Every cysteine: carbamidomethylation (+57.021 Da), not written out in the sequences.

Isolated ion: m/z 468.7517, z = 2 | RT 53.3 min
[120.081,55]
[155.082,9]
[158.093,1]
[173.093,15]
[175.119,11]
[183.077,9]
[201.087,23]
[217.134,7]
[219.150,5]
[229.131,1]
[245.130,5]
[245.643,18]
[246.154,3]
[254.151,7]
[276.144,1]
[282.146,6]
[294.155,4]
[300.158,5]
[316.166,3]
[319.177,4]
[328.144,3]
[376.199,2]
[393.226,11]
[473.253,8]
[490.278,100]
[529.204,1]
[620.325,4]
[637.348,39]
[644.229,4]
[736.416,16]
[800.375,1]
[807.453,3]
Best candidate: EAVFPFAR, 99%
Chemical formula: C45H65N11O11; Theoretical neutral mass: 935.4865 Da; Matched intensity: 91%; Backbone bonds with an ion: 7 of 7; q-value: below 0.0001; From protein: Carbamoyl phosphate synthase large chain (carB, Q57C24); Species: Brucella abortus; Neutral mass: 935.489 Da; Residues whose order the peaks leave open: none
Ion assignments: 120.081 (immonium F) | 158.093 (y1-17) | 173.093 (a2) | 175.119 (y1) | 183.077 (b2-18) | 201.087 (b2) | 217.134 (internal FP-28) | 229.131 (y2-17) | 245.130 (internal FP) | 245.643 (y4^2) | 246.154 (y2) | 282.146 (b3-18) | 300.158 (b3) | 316.166 (internal PFA) | 319.177 (y5^2) | 376.199 (y3-17) | 393.226 (y3) | 473.253 (y4-17) | 490.278 (y4) | 620.325 (y5-17) | 637.348 (y5) | 736.416 (y6) | 807.453 (y7)

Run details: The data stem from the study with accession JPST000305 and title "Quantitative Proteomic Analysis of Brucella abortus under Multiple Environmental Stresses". The sample analysed here came from Brucella abortus. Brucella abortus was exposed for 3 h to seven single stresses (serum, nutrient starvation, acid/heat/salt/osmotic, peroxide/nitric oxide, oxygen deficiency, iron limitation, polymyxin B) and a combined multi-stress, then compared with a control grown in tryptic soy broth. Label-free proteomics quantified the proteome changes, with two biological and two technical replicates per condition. The sample: strain: 104-M; material: cells. The proteins were cleaved with trypsin. Which instrument? Q Exactive.